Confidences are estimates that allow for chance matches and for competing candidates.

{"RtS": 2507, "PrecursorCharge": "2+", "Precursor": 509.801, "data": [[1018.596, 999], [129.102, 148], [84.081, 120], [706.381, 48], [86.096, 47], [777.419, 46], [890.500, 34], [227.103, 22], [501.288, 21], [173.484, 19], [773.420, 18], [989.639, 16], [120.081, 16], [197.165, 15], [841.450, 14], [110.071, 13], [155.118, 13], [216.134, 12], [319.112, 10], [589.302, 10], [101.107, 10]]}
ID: KLAPEFSKV, highly likely
Mods: none
Molecular formula: C48H79N11O13
Calculated monoisotopic mass: 1017.5859 Da
Share of listed intensity explained: 82%
Backbone bonds with an ion: 4 of 8
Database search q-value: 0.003
Source protein: Male-specific lethal 1 homolog (MSL1, Q68DK7)
Protein's organism: Homo sapiens
Precursor neutral mass: 1017.587 Da
Order not shown by the fragments: P4-S7, K8-V9
Peak annotations: 84.081 = immonium K-NH3; 86.096 = immonium L/I; 101.107 = a1; 120.081 = immonium F; 501.288 = precursor-NH3^2+; 706.381 = y6; 773.420 = b7; 777.419 = y7; 890.500 = y8; 1018.596 = precursor

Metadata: Sample: Homo sapiens. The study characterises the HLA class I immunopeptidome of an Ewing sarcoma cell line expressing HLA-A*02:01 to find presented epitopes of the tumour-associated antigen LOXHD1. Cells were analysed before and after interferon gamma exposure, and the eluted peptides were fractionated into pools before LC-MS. Conditions of this sample: run type: fraction series; strain: SK-N-MC expressing HLA-A*02:01; material: cells; health: Ewing sarcoma; treatment: untreated; extract: HLA class I peptides (bb7.2 immunoprecipitation); fraction: 8. Protease: none. Spectrometer: Orbitrap Fusion.